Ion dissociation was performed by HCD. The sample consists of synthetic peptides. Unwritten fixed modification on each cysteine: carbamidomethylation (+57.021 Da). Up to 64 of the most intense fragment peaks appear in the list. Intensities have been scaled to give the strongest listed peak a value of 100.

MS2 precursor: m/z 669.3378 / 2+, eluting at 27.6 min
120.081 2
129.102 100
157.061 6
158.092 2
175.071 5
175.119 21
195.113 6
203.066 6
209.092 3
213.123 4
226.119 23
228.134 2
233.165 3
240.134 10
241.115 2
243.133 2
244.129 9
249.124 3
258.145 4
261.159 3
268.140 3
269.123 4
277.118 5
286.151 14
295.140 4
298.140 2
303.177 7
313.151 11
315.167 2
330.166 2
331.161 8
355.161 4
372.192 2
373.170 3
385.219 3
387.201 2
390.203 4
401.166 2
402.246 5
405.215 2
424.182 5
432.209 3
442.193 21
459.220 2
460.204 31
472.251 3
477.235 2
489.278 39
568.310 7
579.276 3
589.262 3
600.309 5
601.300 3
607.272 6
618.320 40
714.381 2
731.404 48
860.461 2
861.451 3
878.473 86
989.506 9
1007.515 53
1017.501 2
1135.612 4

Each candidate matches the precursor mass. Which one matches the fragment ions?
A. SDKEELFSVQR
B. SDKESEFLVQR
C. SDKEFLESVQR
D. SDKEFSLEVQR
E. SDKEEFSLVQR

C fits best.

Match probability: 0.99
Fragment matches: 175.119 [y1], 303.177 [y2], 402.246 [y3], 489.278 [y4], 618.320 [y5], 731.404 [y6], 878.473 [y7], 1007.515 [y8], 1135.612 [y9], 568.310 [y9 2+], 203.066 [b2], 331.161 [b3], 460.204 [b4], 607.272 [b5], 158.092 [y1-NH3], 286.151 [y2-NH3], 385.219 [y3-NH3], 472.251 [y4-NH3], 600.309 [y5-H2O], 601.300 [y5-NH3], 714.381 [y6-NH3], 860.461 [y7-H2O], 861.451 [y7-NH3], 989.506 [y8-H2O], 313.151 [b3-H2O], 442.193 [b4-H2O], 589.262 [b5-H2O], 175.071 [a2], 432.209 [a4], 579.276 [a5], 228.134 [internal VQ], 233.165 [internal FL-CO], 240.134 [internal KE-H2O], 243.133 [internal LE], 244.129 [internal DK], 249.124 [internal EF-CO], 258.145 [internal KE], 261.159 [internal FL], 277.118 [internal EF], 315.167 [internal SVQ], 330.166 [internal LES], 355.161 [internal DKE-H2O], 372.192 [internal EFL-H2O], 373.170 [internal DKE], 387.201 [internal KEF-H2O], 390.203 [internal EFL], 405.215 [internal KEF], 477.235 [internal FLES], 120.081 [imm. F]